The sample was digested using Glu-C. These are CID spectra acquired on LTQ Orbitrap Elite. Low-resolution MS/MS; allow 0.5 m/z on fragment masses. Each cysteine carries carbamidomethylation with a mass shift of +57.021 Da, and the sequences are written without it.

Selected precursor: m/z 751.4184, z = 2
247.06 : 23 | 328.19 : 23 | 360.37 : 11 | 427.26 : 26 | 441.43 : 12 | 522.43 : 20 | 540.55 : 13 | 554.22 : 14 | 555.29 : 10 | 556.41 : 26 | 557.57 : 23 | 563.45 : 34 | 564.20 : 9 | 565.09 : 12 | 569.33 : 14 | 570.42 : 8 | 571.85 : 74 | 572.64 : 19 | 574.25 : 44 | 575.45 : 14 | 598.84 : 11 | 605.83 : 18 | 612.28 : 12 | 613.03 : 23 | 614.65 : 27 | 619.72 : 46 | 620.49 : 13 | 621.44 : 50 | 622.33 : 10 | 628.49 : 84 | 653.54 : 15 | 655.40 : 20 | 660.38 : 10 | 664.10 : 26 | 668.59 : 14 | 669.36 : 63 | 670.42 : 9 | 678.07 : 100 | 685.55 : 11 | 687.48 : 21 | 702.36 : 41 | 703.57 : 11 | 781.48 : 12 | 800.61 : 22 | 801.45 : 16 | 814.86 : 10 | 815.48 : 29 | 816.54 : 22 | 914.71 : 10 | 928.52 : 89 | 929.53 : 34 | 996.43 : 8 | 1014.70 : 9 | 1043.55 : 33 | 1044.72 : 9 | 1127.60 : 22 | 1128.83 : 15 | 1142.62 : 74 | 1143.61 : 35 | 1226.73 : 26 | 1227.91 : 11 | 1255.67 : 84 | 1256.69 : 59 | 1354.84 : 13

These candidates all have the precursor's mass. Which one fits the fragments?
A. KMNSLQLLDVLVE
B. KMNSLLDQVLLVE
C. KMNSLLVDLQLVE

Candidate A: KMNSLQLLDVLVE. Matches (b and y ions) = 17 for A, 14 for B and 14 for C.

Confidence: 0.99
Peaks accounted for:
- 247.06: y_2
- 687.48: y_6
- 800.61: y_7
- 928.52: y_8
- 702.36: b_6
- 815.48: b_7
- 1043.55: b_9
- 522.43: b_9^2
- 1142.62: b_10
- 571.85: b_10^2
- 1255.67: b_11
- 628.49: b_11^2
- 1354.84: b_12
- 678.07: b_12^2
- 574.25: y_5 or b_5
- 929.53: y_8 iso1
- 1044.72: b_9 iso1
- 1143.61: b_10 iso1
- 1256.69: b_11 iso1